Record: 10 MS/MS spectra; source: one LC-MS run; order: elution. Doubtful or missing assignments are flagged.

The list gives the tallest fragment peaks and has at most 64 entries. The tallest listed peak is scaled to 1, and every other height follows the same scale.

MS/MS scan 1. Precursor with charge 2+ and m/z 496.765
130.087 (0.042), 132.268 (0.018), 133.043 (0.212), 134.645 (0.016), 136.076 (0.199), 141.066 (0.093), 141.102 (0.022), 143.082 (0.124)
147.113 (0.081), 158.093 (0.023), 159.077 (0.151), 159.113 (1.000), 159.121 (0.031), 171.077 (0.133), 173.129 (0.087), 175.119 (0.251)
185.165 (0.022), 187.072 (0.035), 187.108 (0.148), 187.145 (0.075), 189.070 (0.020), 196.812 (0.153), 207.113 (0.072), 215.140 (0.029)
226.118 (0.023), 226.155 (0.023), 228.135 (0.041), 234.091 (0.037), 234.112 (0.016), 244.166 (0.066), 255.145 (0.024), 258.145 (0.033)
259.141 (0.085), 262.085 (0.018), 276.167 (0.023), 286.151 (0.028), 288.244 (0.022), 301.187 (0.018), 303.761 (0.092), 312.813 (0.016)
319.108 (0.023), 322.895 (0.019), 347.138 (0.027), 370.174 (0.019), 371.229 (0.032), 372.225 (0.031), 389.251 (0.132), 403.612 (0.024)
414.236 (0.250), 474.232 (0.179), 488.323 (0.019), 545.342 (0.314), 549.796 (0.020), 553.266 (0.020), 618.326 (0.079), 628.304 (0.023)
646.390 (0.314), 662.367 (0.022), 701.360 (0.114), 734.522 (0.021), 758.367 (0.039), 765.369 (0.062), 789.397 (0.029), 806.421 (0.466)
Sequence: SVC(+57.02)TGVLTR
How sure: 0.99
Formula: C40H73N13O14S
Monoisotopic mass: 991.5121 Da
Stretches of unproven order: S1-V2
Annotated peaks:
- 133.04: imm(C(cam))
- 141.07: internal TG-H2O
- 158.09: y1-NH3
- 159.08: internal TG
- 159.11: a2
- 175.12: y1
- 187.11: b2
- 187.15: internal LT-CO
- 215.14: internal LT
- 234.09: internal C(+57.02)T-CO
- 258.15: internal TGV
- 259.14: y2-NH3
- 262.09: internal C(+57.02)T
- 276.17: y2
- 319.11: internal C(+57.02)TG
- 347.14: b3
- 371.23: internal TGVL
- 372.23: y3-NH3
- 389.25: y3
- 488.32: y4
- 545.34: y5
- 646.39: y6
- 789.40: y7-NH3
- 806.42: y7

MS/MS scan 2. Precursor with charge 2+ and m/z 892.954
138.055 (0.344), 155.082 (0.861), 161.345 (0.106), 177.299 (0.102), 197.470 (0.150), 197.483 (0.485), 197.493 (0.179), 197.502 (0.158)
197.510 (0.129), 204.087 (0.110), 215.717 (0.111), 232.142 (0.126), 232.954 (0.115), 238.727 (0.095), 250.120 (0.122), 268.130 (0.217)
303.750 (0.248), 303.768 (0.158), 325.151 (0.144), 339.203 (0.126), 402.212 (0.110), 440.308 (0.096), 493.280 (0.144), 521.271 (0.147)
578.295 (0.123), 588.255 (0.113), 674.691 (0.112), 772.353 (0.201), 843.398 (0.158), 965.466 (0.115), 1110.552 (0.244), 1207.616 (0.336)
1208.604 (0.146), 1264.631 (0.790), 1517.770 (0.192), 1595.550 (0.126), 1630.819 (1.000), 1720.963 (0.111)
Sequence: GPP(+15.99)GPVGPPGLAGPP(+15.99)GESGR
How sure: 0.35
Other contenders: anything else [0.65]
Annotated peaks:
- 155.08: b2
- 232.14: y2
- 250.12: b3-H2O
- 268.13: b3
- 325.15: b4
- 339.20: internal PGLA
- 493.28: a6
- 521.27: b6
- 578.30: b7
- 772.35: y8
- 843.40: y9
- 1110.55: y12
- 1207.62: y13
- 1264.63: y14
- 1517.77: y17
- 1630.82: y18

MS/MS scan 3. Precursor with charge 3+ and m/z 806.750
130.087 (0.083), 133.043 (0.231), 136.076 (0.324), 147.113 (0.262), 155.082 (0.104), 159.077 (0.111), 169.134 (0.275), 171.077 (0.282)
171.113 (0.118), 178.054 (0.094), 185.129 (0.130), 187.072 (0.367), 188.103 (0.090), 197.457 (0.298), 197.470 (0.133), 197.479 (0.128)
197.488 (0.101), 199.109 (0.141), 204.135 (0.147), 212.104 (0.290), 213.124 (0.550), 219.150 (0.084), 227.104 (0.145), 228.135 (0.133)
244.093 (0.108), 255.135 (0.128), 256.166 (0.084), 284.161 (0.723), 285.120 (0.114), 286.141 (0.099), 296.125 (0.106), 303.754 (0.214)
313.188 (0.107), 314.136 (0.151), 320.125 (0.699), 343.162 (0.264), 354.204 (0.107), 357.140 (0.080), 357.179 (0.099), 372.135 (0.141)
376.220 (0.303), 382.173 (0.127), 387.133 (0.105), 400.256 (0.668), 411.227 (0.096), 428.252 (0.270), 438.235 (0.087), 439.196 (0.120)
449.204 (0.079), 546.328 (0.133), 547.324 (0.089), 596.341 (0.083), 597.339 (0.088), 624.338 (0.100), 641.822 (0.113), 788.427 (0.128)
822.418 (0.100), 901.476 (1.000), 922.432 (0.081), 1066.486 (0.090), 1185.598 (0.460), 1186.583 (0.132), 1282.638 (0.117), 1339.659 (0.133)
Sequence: GEVGLP(+15.99)GLSGPVGPP(+15.99)GNP(+15.99)GANGLTGAK
How sure: 0.35
Other contenders: anything else [0.65]
Annotated peaks:
- 130.09: y1-NH3
- 147.11: y1
- 159.08: a2
- 187.07: b2
- 284.16: internal GLP(+15.99)
- 285.12: internal P(+15.99)GN
- 286.14: b3
- 343.16: b4
- 376.22: y4
- 382.17: internal PP(+15.99)GN
- 438.24: b5-H2O
- 546.33: y6
- 641.82: y14^2
- 788.43: y9
- 901.48: y10
- 1185.60: y13
- 1282.64: y14
- 1339.66: y15

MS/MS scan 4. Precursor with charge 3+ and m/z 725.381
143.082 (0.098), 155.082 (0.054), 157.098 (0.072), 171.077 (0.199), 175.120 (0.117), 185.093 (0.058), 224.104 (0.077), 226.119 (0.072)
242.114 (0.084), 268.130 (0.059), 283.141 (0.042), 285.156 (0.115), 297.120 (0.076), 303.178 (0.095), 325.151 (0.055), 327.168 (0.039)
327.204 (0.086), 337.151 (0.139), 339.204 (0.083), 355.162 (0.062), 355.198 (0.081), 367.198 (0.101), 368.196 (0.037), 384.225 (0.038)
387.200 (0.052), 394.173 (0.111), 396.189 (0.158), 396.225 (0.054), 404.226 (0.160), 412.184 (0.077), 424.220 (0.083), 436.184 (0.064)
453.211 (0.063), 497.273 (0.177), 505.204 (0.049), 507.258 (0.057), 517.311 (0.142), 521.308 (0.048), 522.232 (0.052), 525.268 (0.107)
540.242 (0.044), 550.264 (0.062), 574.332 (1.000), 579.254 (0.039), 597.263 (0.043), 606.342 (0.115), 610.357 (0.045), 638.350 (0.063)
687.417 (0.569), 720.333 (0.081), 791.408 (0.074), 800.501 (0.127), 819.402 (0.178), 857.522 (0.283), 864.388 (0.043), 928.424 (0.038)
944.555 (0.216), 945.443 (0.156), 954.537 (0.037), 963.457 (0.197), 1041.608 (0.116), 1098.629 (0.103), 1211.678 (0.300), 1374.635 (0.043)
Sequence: GSP(+15.99)GPQGPP(+15.99)GVP(+15.99)GPSGLIGITGAR
How sure: 0.60
Other contenders: GSPGP(+15.99)QGPP(+15.99)GVP(+15.99)GPSGLIGITGAR [0.10]; anything else [0.30]
The doubt is over which residue is modified.
Annotated peaks (top candidate):
- 143.08: internal P(+15.99)G-CO
- 155.08: internal GP
- 157.10: internal GV
- 171.08: internal P(+15.99)G
- 175.12: y1
- 185.09: internal PS
- 224.10: internal GPS-H2O
- 226.12: internal PQ
- 242.11: internal GPS
- 268.13: internal P(+15.99)GP
- 283.14: internal GPQ
- 297.12: b4-H2O
- 303.18: y3
- 325.15: internal GPP(+15.99)G
- 327.17: internal GVP(+15.99)G
- 355.16: internal SP(+15.99)GP
- 355.20: internal PSGL
- 367.20: internal PP(+15.99)GV
- 387.20: y4-NH3
- 394.17: b5-H2O
- 396.19: internal P(+15.99)GPQ
- 404.23: y4
- 412.18: b5
- 453.21: internal P(+15.99)GPQG
- 517.31: y5
- 521.31: y11^2
- 522.23: b6-H2O
- 525.27: internal P(+15.99)GPSGL
- 540.24: b6
- 550.26: internal P(+15.99)GPQGP
- 574.33: y6
- 579.25: b7-H2O
- 597.26: b7
- 606.34: y13^2
- 687.42: y7
- 800.50: y8
- 857.52: y9
- 864.39: b10
- 944.56: y10
- 945.44: b11-H2O
- 963.46: b11
- 1041.61: y11
- 1098.63: y12
- 1211.68: y13
- 1374.64: b16

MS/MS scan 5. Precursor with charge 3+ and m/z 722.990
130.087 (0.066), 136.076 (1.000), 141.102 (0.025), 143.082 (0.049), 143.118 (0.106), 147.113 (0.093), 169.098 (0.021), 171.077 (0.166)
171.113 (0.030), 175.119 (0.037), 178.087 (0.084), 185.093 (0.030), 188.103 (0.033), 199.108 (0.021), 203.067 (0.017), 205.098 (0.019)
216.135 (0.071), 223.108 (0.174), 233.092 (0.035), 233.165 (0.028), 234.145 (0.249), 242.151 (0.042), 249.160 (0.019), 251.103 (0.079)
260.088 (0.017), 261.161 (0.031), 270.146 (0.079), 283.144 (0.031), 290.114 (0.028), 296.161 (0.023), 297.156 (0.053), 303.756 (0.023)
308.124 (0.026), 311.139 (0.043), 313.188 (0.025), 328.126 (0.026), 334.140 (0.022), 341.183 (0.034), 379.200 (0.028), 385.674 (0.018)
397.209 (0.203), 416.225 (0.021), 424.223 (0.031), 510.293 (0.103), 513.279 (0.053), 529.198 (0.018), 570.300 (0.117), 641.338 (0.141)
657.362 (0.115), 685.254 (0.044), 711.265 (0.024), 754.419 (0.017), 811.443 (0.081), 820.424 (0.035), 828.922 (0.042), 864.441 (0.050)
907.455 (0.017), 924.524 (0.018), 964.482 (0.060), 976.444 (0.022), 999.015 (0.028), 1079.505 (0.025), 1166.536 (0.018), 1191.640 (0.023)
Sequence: YSTTPAQLDSDGSYFLYSK with an aluminium ion in place of three protons (+23.958 Da) (unlocalised)
How sure: 0.90
Annotated peaks:
- 130.09: y1-NH3
- 136.08: imm(Y)
- 141.10: internal PA-CO
- 147.11: y1
- 169.10: internal PA
- 199.11: y3^2
- 203.07: internal SD
- 216.14: y2-H2O
- 223.11: a2
- 233.09: b2-H2O
- 233.17: internal FL-CO
- 234.15: y2
- 242.15: internal QL
- 251.10: b2
- 260.09: internal SDG
- 261.16: internal FL
- 270.15: internal TPA
- 283.14: internal YF-CO
- 290.11: internal GSY-H2O
- 297.16: internal PAQ
- 308.12: internal GSY
- 311.14: internal YF
- 313.19: internal AQL
- 334.14: b3-H2O
- 379.20: y3-H2O
- 397.21: y3
- 424.22: internal YFL
- 510.29: y4
- 657.36: y5
- 820.42: y6
- 907.46: y7
- 964.48: y8
- 1079.51: y9
- 1166.54: y10

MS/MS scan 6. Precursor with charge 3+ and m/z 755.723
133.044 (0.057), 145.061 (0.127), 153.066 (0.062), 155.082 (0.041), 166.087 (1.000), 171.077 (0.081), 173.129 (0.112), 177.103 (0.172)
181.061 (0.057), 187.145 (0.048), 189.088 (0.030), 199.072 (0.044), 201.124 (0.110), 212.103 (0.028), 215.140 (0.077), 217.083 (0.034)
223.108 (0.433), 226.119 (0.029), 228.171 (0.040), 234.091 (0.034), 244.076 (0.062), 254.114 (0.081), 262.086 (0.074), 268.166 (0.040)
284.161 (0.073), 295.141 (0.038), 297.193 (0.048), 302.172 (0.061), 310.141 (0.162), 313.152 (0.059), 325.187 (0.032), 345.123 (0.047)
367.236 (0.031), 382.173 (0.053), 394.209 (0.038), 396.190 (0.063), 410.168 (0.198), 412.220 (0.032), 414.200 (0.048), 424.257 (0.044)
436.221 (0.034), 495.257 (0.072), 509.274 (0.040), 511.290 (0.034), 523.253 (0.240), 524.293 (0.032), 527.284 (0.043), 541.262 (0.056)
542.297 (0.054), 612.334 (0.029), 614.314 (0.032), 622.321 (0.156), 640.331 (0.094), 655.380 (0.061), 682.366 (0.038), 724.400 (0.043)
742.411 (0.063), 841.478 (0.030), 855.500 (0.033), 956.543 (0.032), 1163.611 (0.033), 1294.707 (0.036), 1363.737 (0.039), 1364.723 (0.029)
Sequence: ESGPGLVKPSQTLSLTC(+57.02)TVSGF
How sure: 0.90
Formula: C98H161N25O34S
Monoisotopic mass: 2264.1358 Da
Stretches of unproven order: E1-S2, G3-L6, K8-L13, S14-V19
Annotated peaks:
- 133.04: imm(C(cam))
- 145.06: internal SG
- 155.08: internal GP
- 166.09: y1
- 173.13: internal LS-CO
- 187.15: internal TL-CO
- 189.09: a2
- 199.07: b2-H2O
- 201.12: internal LS
- 212.10: internal GPG
- 215.14: internal TL
- 217.08: b2
- 223.11: y2
- 228.17: internal VK
- 234.09: internal TC(+57.02)-CO
- 244.08: internal TC(+57.02)-H2O
- 262.09: internal TC(+57.02)
- 268.17: internal PGL
- 284.16: internal TLS-H2O
- 295.14: internal PSQ-H2O
- 302.17: internal TLS
- 310.14: y3
- 313.15: internal PSQ
- 325.19: internal GPGL
- 367.24: internal PGLV
- 410.17: b5-H2O
- 414.20: internal PSQT
- 523.25: b6-H2O
- 527.28: internal PSQTL
- 541.26: b6
- 612.33: a7
- 614.31: internal PSQTLS
- 622.32: b7-H2O
- 640.33: b7
- 682.37: b14-H2O^2
- 1163.61: b12-H2O
- 1294.71: b13
- 1363.74: b14-H2O

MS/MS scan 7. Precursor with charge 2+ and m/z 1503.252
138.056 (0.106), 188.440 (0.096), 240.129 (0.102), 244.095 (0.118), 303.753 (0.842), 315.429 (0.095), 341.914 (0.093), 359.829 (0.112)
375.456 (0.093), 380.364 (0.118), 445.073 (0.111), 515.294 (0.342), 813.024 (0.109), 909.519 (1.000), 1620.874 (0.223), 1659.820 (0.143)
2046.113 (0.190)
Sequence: NEDLC(+57.02)NNVPNTLPLWDSLPPTVPGSVR at M+1
How sure: 0.60
Other contenders: anything else [0.40]
Annotated peaks:
- 244.10: b2
- 515.29: y5
- 909.52: y9
- 1620.87: y15
- 2046.11: y19

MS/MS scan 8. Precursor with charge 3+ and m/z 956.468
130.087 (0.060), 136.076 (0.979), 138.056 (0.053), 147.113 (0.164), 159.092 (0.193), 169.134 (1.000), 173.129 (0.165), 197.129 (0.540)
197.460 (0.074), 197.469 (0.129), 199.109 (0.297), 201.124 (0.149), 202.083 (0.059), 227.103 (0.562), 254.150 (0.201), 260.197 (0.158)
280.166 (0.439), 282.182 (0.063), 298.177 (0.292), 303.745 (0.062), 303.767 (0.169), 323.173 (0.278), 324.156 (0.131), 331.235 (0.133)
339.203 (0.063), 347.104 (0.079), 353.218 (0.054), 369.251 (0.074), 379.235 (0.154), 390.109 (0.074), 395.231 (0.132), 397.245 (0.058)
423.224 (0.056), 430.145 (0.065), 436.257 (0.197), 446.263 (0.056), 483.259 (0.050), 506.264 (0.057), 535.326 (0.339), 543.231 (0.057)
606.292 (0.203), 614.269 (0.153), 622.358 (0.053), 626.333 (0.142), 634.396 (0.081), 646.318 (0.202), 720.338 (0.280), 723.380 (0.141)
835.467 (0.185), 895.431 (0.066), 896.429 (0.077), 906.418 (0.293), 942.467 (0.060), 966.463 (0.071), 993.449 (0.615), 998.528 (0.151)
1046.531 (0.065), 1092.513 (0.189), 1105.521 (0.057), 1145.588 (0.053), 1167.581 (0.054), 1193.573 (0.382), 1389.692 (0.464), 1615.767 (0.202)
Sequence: no confident match

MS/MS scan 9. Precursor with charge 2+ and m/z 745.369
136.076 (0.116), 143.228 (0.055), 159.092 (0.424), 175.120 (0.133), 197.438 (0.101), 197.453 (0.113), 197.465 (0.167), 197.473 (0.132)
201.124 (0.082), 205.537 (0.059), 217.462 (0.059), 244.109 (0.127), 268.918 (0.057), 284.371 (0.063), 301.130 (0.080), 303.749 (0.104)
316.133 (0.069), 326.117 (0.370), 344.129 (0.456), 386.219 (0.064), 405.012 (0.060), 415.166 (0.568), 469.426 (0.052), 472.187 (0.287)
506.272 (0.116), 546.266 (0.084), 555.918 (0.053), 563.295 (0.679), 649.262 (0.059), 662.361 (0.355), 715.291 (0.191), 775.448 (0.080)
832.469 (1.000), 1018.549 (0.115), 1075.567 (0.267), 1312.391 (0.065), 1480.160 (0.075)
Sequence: C(+39.99)TVAGWGLVGPYAR
How sure: 0.70
Other contenders: anything else [0.30]
Annotated peaks:
- 136.08: imm(Y)
- 159.09: imm(W)
- 175.12: y1
- 201.12: internal TV
- 244.11: internal GW
- 301.13: internal GWG
- 316.13: a3
- 326.12: b3-H2O
- 344.13: b3
- 415.17: b4
- 472.19: b5
- 506.27: y4
- 546.27: y5-NH3
- 563.30: y5
- 662.36: y6
- 715.29: b7
- 775.45: y7
- 832.47: y8
- 1018.55: y9
- 1075.57: y10

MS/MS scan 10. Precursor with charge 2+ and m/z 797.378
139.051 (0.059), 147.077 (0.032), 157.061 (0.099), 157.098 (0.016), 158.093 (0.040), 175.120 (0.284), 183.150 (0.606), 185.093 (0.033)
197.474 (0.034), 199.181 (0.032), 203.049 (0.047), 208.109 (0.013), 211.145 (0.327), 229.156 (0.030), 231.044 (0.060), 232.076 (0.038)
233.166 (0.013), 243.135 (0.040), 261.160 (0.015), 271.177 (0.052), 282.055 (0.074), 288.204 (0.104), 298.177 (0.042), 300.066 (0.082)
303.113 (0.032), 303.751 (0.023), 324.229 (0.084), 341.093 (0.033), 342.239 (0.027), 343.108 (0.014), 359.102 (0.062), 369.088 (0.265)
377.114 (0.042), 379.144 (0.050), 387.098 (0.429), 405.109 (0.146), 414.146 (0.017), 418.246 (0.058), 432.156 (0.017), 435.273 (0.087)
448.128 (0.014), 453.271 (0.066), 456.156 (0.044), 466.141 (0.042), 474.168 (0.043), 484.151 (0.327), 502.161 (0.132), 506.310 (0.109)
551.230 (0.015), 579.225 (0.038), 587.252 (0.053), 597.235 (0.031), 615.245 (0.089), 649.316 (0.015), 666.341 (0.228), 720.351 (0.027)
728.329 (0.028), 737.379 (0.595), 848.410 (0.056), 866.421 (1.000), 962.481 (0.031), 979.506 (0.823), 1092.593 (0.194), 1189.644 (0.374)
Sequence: C(+39.99)SSSPLLEAC(+57.02)AFLR
How sure: 0.75
Other contenders: anything else [0.25]
Annotated peaks:
- 157.10: internal SP-CO
- 158.09: y1-NH3
- 175.12: y1
- 183.15: internal PL-CO
- 185.09: internal SP
- 203.05: a2
- 211.15: internal PL
- 231.04: b2
- 232.08: internal AC(+57.02)
- 233.17: internal FL-CO
- 243.14: internal LE
- 261.16: internal FL
- 271.18: y2-NH3
- 288.20: y2
- 298.18: internal SPL
- 300.07: b3-H2O
- 303.11: internal AC(+57.02)A
- 324.23: internal PLL
- 377.11: a4
- 379.14: internal C(+57.02)AF
- 387.10: b4-H2O
- 405.11: b4
- 418.25: y3-NH3
- 432.16: internal EAC(+57.02)A
- 435.27: y3
- 453.27: internal PLLE
- 474.17: a5
- 484.15: b5-H2O
- 502.16: b5
- 506.31: y4
- 587.25: a6
- 597.24: b6-H2O
- 615.25: b6
- 649.32: y5-NH3
- 666.34: y5
- 720.35: y6-NH3
- 728.33: b7
- 737.38: y6
- 848.41: y7-H2O
- 866.42: y7
- 962.48: y8-NH3
- 979.51: y8
- 1092.59: y9
- 1189.64: y10

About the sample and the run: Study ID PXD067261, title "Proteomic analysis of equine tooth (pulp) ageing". Organism(s): Equus caballus. Label-free proteomics of horse cheek tooth dental pulp to characterise protein changes with ageing and dental disease. Teeth came from mature adult, old healthy and diseased (apical infection) horses, with old healthy teeth as age-matched controls for disease. Recorded for this sample: material: dental pulp of cheek tooth; extract: guanidine hydrochloride extract. Proteins were cut into peptides with trypsin. The spectra were recorded on Q Exactive HF.